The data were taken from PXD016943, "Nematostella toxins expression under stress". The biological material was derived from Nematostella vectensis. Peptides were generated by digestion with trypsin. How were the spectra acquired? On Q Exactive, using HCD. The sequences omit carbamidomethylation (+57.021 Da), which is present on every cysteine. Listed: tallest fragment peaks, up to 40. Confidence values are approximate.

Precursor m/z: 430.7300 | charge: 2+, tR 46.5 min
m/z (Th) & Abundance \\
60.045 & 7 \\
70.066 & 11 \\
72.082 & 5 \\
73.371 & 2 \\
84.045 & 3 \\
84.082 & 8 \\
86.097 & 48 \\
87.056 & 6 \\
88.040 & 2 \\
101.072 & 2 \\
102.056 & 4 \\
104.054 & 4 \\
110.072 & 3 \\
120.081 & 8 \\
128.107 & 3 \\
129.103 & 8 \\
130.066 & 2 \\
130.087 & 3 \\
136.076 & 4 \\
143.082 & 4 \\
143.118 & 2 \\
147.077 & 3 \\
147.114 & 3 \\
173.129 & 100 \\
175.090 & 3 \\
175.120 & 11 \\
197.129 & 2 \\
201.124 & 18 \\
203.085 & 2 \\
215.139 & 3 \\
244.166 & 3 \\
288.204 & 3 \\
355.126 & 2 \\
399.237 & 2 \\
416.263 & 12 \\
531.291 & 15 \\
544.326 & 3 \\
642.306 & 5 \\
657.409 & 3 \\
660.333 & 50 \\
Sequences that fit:
- LTDDQIR, medium, 75%
- anything else, very low, 25%
Peak annotations: [(175.12, "y1+"), (288.20, "y2+"), (416.26, "y3+"), (531.29, "y4+"), (215.14, "b2+"), (399.24, "y3-NH3+"), (197.13, "b2-H2O+"), (84.05, "immonium Q-NH3"), (86.10, "immonium L/I"), (88.04, "immonium D"), (101.07, "immonium Q")]